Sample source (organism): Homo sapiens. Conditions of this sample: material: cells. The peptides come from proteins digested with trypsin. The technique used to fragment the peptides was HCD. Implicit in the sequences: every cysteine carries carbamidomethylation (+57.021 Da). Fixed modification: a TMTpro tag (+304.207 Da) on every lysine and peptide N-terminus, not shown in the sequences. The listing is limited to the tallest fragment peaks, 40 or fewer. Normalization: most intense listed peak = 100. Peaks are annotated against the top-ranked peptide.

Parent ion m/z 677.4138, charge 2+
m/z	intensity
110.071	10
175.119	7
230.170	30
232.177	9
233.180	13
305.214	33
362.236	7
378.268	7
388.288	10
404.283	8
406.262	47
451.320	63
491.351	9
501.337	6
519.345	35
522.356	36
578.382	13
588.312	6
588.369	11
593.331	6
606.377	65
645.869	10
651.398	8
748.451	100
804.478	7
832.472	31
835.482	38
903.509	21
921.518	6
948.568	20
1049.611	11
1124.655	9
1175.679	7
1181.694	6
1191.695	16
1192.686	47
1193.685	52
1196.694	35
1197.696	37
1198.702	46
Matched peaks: 451.320 y(1) | 522.356 y(2) | 651.398 y(3) | 748.451 y(4) | 835.482 y(5) | 948.568 y(6) | 406.262 b(1) | 519.345 b(2) | 606.377 b(3) | 832.472 b(5) | 903.509 b(6) | 501.337 b(2)-H2O | 588.369 b(3)-H2O | 378.268 a(1) | 491.351 a(2) | 578.382 a(3) | 804.478 a(5) | 305.214 cleaved tag
Leading candidate: TLSPEAK 0.99
Chemical formula: C48[13C]14H106N10[15N]4O18 | Precursor mass error: -2.2 ppm | Explained intensity: 59% | Bonds covered: 6 of 6 | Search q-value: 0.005 | From protein: RAC-beta serine/threonine-protein kinase (AKT2, P31751) | Position in protein: 372-378 | Measured neutral mass: 1352.813 Da